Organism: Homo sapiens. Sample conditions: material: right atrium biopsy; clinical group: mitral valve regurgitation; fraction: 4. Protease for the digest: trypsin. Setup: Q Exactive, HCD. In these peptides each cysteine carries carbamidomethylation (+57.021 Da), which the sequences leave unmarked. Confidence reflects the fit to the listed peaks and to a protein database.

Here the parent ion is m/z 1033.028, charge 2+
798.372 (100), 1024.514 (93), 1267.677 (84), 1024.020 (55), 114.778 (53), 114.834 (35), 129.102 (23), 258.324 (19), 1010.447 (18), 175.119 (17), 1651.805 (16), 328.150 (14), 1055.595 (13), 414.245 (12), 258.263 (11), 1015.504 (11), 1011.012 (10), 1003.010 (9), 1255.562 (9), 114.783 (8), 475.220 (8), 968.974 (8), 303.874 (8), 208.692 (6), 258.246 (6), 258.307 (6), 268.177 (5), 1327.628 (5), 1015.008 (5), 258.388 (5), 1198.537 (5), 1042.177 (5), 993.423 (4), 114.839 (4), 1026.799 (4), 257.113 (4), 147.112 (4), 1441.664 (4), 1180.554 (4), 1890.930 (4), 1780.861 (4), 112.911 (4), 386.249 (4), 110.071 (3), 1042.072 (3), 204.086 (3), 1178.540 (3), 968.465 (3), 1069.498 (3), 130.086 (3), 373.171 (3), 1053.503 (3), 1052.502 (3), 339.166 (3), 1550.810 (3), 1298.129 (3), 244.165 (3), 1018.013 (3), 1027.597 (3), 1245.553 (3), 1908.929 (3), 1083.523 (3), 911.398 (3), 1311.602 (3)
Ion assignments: y(1) 175.12 | b(2)-NH3 268.18 | a(3) 386.25 | b(3) 414.25 | y(8) 798.37 | y(18)++ 968.97 | y(10)-NH3 993.42 | y(10) 1010.45 | precursor-H2O++ 1024.02 | precursor-NH3++ 1024.51 | a(9) 1027.60 | b(9) 1055.60 | y(12) 1180.55 | b(11) 1267.68 | y(13) 1327.63 | y(14) 1441.66 | y(16) 1651.81 | y(17) 1780.86 | b(18) 1890.93
Interpretation: KREPLNFGIPDGSTGFSSR
Reliability: secure, 99%
Competing matches: none
Chemical formula: C90H141N27O29
Calculated mass: 2064.0389 Da
Explained intensity: 57%
Bonds covered: 9 of 18
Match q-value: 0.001
From protein: Receptor-binding cancer antigen expressed on SiSo cells (EBAG9, O00559)
Protein positions: 112-130
Measured neutral mass: 2064.041 Da
Order taken from the database: P4-L5, G8-I9, P10-D11, G12-S18